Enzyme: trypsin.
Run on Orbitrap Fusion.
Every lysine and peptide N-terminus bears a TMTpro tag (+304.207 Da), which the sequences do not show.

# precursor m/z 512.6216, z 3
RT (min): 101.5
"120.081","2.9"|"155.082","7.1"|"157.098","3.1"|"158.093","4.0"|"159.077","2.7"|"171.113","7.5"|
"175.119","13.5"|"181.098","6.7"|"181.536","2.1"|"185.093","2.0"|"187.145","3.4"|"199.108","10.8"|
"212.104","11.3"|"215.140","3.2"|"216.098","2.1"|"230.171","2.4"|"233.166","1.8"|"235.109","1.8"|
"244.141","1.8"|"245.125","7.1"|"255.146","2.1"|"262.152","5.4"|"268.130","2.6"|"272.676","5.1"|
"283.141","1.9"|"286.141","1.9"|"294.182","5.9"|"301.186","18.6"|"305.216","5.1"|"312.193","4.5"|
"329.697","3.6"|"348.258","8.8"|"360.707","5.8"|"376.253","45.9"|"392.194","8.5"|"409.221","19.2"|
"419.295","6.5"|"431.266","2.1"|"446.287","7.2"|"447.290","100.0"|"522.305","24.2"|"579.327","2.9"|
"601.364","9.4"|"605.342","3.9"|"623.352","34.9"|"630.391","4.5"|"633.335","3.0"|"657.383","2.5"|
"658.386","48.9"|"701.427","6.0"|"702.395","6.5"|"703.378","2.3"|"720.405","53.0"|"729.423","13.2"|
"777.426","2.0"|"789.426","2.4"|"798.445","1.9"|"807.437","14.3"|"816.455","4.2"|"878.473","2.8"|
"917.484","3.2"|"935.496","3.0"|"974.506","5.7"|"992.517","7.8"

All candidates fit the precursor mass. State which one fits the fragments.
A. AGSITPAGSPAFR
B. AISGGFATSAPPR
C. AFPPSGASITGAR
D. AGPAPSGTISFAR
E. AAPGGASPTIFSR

E.

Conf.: very strong, 99%
Interpreted peaks:
b2 447.290
y6 720.405
b5 658.386
b1 376.253
y5 623.352
y4 522.305
y3 409.221
y7 807.437
y1 175.119
b6 729.423
PGG internal 212.104
PT internal 199.108
b4 601.364
a1 348.258
y3-NH3 392.194
y10 992.517
PT-CO internal 171.113
y2-NH3 245.125
PG internal 155.082
PT-H2O internal 181.098
a2 419.295
y6-H2O 702.395
a6 701.427
PTI-H2O internal 294.182
y6 2+ 360.707
y10-H2O 974.506
y2 262.152
tag ion 305.216
a5 630.391
PTI internal 312.193
b7 816.455
y1-NH3 158.093
y5-H2O 605.342
TI-CO internal 187.145
y9-H2O 917.484
TI internal 215.140
SP-CO internal 157.098
y9 935.496
imm(F) 120.081
y8 878.473
AS internal 159.077
SPT-H2O internal 268.130
y7-H2O 789.426
y6-NH3 703.378
GAS internal 216.098
SP internal 185.093
APGG internal 283.141
b7-H2O 798.445
SPT internal 286.141
y2-H2O 244.141
FS internal 235.109